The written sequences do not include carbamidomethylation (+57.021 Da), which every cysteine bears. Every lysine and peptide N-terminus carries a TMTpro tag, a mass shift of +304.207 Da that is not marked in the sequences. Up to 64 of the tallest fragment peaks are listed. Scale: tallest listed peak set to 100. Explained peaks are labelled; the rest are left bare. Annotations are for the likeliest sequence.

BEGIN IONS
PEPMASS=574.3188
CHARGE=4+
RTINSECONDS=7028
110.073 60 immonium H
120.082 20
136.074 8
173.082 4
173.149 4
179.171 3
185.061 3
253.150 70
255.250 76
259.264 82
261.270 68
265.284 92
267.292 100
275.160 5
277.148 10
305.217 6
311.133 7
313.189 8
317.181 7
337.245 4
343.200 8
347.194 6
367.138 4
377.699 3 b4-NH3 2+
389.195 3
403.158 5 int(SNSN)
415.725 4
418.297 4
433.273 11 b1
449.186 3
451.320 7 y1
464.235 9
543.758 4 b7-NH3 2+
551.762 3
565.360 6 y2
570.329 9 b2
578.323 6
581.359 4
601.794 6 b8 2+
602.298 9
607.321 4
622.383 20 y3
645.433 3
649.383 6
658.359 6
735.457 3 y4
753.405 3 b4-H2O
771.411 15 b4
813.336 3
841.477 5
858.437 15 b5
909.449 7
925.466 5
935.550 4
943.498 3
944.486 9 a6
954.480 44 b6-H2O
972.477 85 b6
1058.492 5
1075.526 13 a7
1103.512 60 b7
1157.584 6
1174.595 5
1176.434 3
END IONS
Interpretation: QHSNSNMVIMLIGNK 99%
Modified residues: only the fixed ones; Chemical formula: C86[13C]14H170N24[15N]4O28S2; Theoretical neutral mass: 2293.2532 Da; Explained intensity: 35%; Cleavages seen: 11 of 14; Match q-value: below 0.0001; Order not fixed by the main ion series: S3-N4, I9-L11

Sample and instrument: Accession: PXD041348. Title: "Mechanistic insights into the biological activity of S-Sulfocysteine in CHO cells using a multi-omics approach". The sample is from Cricetulus griseus. Sample details: run type: fraction series; strain: CHO-K1 GS; material: cells; extract: tryptic peptides, high pH reversed-phase fraction; fraction: fraction 4. Digestion was done with trypsin. Measured on timsTOF Pro.